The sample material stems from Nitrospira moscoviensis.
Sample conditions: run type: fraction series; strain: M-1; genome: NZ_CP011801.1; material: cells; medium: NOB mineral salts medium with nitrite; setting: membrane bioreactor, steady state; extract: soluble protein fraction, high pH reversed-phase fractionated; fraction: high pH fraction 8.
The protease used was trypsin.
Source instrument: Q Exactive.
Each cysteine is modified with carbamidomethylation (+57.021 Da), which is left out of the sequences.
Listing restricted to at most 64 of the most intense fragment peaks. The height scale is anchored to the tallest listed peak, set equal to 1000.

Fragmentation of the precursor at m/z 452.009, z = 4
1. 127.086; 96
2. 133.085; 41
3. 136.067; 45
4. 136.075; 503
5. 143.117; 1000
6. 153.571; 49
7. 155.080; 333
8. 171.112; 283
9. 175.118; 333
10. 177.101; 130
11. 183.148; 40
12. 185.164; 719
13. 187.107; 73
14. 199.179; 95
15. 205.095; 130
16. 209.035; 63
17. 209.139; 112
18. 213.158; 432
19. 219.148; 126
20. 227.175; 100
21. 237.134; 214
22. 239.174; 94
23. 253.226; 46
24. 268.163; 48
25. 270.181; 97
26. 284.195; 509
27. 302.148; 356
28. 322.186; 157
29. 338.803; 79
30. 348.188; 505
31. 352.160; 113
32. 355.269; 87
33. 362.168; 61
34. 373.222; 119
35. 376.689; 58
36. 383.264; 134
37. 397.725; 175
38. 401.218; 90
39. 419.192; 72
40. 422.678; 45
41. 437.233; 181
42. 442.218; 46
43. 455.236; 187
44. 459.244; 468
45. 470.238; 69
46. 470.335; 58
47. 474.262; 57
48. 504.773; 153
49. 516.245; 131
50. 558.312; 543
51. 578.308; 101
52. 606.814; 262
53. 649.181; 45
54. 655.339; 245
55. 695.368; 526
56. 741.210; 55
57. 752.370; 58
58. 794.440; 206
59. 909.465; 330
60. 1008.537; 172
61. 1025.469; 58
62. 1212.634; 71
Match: GLLVLPGFVDVHVHFR, 99%
Modified residues: none | Calculated mass: 1804.0148 Da | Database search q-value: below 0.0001 | Species: Nitrospira moscoviensis
Assigned peaks:
1. 127.086; 96 (internal-PG-28)
2. 133.085; 41 (?)
3. 136.067; 45 (?)
4. 136.075; 503 (?)
5. 143.117; 1000 (a2)
6. 153.571; 49 (?)
7. 155.080; 333 (internal-PG)
8. 171.112; 283 (b2)
9. 175.118; 333 (y1)
10. 177.101; 130 (internal-GF-28)
11. 183.148; 40 (?)
12. 185.164; 719 (internal-LV-28)
13. 187.107; 73 (?)
14. 199.179; 95 (internal-LL-28)
15. 205.095; 130 (internal-GF)
16. 209.035; 63 (?)
17. 209.139; 112 (internal-VH-28)
18. 213.158; 432 (internal-LV)
19. 219.148; 126 (?)
20. 227.175; 100 (internal-LL)
21. 237.134; 214 (internal-VH)
22. 239.174; 94 (?)
23. 253.226; 46 (?)
24. 268.163; 48 (internal-LPG)
25. 270.181; 97 (?)
26. 284.195; 509 (b3)
27. 302.148; 356 (internal-PGF)
28. 322.186; 157 (y2)
29. 338.803; 79 (?)
30. 348.188; 505 (y5^2)
31. 352.160; 113 (internal-DVH)
32. 355.269; 87 (a4)
33. 362.168; 61 (internal-FVD)
34. 373.222; 119 (?)
35. 376.689; 58 (?)
36. 383.264; 134 (b4)
37. 397.725; 175 (y6^2)
38. 401.218; 90 (internal-PGFV)
39. 419.192; 72 (internal-GFVD)
40. 422.678; 45 (?)
41. 437.233; 181 (y11^3)
42. 442.218; 46 (y3-17)
43. 455.236; 187 (y7^2)
44. 459.244; 468 (y3)
45. 470.238; 69 (?)
46. 470.335; 58 (?)
47. 474.262; 57 (?)
48. 504.773; 153 (y8^2)
49. 516.245; 131 (internal-PGFVD)
50. 558.312; 543 (y4)
51. 578.308; 101 (y9^2)
52. 606.814; 262 (y10^2)
53. 649.181; 45 (?)
54. 655.339; 245 (y11^2)
55. 695.368; 526 (y5)
56. 741.210; 55 (?)
57. 752.370; 58 (?)
58. 794.440; 206 (y6)
59. 909.465; 330 (y7)
60. 1008.537; 172 (y8)
61. 1025.469; 58 (?)
62. 1212.634; 71 (y10)